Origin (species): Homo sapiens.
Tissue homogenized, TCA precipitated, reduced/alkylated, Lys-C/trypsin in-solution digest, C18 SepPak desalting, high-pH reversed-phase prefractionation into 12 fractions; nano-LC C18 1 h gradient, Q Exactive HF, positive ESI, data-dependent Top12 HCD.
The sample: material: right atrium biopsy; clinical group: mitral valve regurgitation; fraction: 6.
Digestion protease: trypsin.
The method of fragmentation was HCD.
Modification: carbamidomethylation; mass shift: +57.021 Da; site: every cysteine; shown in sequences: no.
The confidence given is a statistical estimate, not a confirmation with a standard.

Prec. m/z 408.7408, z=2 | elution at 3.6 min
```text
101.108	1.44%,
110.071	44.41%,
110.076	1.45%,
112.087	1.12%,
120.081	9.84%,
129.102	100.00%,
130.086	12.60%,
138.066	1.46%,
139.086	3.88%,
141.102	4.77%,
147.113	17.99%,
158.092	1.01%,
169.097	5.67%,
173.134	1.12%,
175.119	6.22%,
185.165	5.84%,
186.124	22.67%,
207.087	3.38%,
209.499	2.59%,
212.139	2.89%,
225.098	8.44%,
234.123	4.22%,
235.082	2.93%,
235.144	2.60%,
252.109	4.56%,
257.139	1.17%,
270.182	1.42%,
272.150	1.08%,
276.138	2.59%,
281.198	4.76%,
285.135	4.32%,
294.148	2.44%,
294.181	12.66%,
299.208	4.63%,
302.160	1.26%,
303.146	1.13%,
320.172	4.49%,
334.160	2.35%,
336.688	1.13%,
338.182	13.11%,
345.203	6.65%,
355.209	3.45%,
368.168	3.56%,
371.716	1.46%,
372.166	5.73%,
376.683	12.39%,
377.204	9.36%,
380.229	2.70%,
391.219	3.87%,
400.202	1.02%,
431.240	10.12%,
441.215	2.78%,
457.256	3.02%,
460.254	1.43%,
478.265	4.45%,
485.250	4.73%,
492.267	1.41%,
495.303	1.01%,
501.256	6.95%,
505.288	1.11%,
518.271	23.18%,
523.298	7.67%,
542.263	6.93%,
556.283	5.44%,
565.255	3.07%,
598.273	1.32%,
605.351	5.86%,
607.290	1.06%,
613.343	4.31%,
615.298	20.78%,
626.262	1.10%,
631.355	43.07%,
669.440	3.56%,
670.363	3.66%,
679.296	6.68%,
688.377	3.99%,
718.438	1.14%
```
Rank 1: GKISHFK
Match probability: 90%
PTMs: none
Theoretical neutral mass: 815.4654 Da
Error: +2.0 ppm
Matched intensity: 68%
Precursor neutral mass: 815.467 Da
Residues whose order the peaks leave open: none
Peak labels: 147.11 (y1); 294.18 (y2); 431.24 (y3); 518.27 (y4); 631.36 (y5); 380.23 (y6(2+)); 186.12 (b2); 299.21 (b3); 523.30 (b5); 670.36 (b6); 129.10 (y1-H2O); 130.09 (y1-NH3); 613.34 (y5-H2O); 371.72 (y6-NH3(2+)); 169.10 (b2-NH3); 281.20 (b3-H2O); 505.29 (b5-H2O); 495.30 (a5); 207.09 (int(SH-H2O)); 225.10 (int(SH)); 257.14 (int(HF-CO)); 285.14 (int(HF)); 320.17 (int(ISH-H2O)); 338.18 (int(ISH)); 372.17 (int(SHF)); 485.25 (int(ISHF)); 101.11 (immonium K); 110.07 (immonium H); 120.08 (immonium F)